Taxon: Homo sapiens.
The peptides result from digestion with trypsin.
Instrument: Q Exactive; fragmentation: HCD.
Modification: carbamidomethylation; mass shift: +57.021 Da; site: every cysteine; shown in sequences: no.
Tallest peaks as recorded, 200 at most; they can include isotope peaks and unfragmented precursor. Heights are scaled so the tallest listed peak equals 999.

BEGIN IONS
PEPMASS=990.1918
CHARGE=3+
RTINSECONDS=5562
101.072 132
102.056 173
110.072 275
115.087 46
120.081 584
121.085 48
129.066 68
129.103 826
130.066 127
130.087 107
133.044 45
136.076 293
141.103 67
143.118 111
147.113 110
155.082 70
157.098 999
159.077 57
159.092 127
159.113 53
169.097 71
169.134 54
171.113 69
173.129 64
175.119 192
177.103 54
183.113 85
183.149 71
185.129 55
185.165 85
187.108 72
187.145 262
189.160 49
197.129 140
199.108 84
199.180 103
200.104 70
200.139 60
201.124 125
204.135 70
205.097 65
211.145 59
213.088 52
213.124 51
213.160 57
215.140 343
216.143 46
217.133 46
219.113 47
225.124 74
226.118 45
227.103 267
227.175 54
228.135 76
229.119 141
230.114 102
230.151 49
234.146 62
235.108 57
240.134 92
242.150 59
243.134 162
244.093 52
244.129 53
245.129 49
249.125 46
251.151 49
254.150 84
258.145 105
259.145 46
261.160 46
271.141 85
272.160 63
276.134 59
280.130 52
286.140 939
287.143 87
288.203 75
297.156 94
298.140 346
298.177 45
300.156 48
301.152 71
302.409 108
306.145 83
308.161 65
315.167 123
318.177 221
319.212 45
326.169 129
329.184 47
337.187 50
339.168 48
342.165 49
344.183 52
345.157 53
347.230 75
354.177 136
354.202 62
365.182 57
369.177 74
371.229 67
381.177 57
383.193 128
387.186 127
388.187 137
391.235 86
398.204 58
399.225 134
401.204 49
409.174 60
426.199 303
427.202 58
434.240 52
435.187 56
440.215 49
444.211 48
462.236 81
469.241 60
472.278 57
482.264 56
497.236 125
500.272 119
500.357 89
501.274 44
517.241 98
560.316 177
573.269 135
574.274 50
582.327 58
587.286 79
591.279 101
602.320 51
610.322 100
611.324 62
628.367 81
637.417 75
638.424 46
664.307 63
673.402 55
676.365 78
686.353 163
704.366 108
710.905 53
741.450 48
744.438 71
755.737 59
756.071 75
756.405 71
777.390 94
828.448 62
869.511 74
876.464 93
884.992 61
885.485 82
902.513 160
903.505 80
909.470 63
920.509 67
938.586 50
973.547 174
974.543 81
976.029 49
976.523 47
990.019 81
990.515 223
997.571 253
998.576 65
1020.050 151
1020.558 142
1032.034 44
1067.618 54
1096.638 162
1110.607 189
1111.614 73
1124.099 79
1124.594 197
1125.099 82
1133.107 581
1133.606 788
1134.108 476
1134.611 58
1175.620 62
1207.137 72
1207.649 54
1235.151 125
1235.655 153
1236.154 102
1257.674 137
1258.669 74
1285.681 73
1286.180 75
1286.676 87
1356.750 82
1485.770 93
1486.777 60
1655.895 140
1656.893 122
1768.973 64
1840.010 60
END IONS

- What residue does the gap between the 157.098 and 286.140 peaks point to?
  The match is glutamate (E): gap 129.042, residue mass 129.043.

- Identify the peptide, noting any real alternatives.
  GVEITGFPEAQALGLEVFHAGTALK(gg)NGK
P(correct): 99%
Not ruled out: none

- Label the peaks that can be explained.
  imm(Q) = 101.072, imm(E) = 102.056, imm(H) = 110.072, imm(F) = 120.081, imm(F)+i = 121.085, internal-AG = 129.066, a2 = 129.103, y1-17 = 130.087, internal-LG-28 = 143.118, y1 = 147.113, b2 = 157.098, internal-TG = 159.077, internal-LG = 171.113, internal-GF-28 = 177.103, internal-AL = 185.129, y2-17 = 187.108, internal-IT-28 = 187.145, internal-IT-18 = 197.129, internal-PE-28 = 199.108, internal-AQ = 200.104, internal-VE-28 = 201.124, y2 = 204.135, internal-GF = 205.097, internal-IT = 215.140, internal-IT+i = 216.143, internal-FP-28 = 217.133, internal-EI-18 = 225.124, internal-PE = 227.103, internal-VE = 229.119, internal-AGT = 230.114, internal-ALG = 242.150, internal-EI = 243.134, internal-FP = 245.129, internal-ITG-18 = 254.150, a3 = 258.145, internal-AQA = 271.141, internal-ITG = 272.160, internal-PEA-18 = 280.130, b3 = 286.140, b3+i = 287.143, internal-PEA = 298.140, internal-GLE = 300.156, y3-17 = 301.152, internal-TGF = 306.145, y3 = 318.177, internal-EIT-18 = 326.169, internal-EIT = 344.183, a4 = 371.229, b4 = 399.225, internal-EITG = 401.204, internal-PEAQ = 426.199, internal-PEAQ+i = 427.202, a5 = 472.278, b5-18 = 482.264, internal-PEAQA = 497.236, b5 = 500.272, b5+i = 501.274, y4 = 560.316, internal-PEAQAL = 610.322, internal-PEAQAL+i = 611.324, y5 = 673.402, a7 = 676.365, b7-18 = 686.353, b7 = 704.366, y6 = 744.438, y15(2+) = 828.448, y16(2+) = 884.992, y8-17 = 885.485, y8 = 902.513, y17(2+) = 920.509, y9 = 973.547, y9+i = 974.543, y18-17(2+) = 976.029, y18-17(2+)+i = 976.523, y19(2+) = 1020.050, y19(2+)+i = 1020.558, y10 = 1110.607, y10+i = 1111.614, y21-18(2+) = 1124.099, y21-17(2+) = 1124.594, y21-17(2+)+i = 1125.099, y21(2+) = 1133.107, y21(2+)+i = 1133.606, y21(2+)+2i = 1134.108, y21(2+)+3i = 1134.611, y23(2+) = 1235.151, y23(2+)+i = 1235.655, y23(2+)+2i = 1236.154, y11 = 1257.674, y11+i = 1258.669, y24(2+) = 1285.681, y24(2+)+i = 1286.180, y24(2+)+2i = 1286.676, y12 = 1356.750, y15 = 1655.895, y15+i = 1656.893, y16 = 1768.973, y17 = 1840.010

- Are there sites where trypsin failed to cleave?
  Missed sites: 0.

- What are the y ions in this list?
  y1, y2, y3, y4, y5, y6, y8, y9, y10, y11, y12, y15, y16, y17, y19, y21, y23 and y24.

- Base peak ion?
  The peak at m/z 157.098 is b2: the first 2 residues (GV), charge 1+.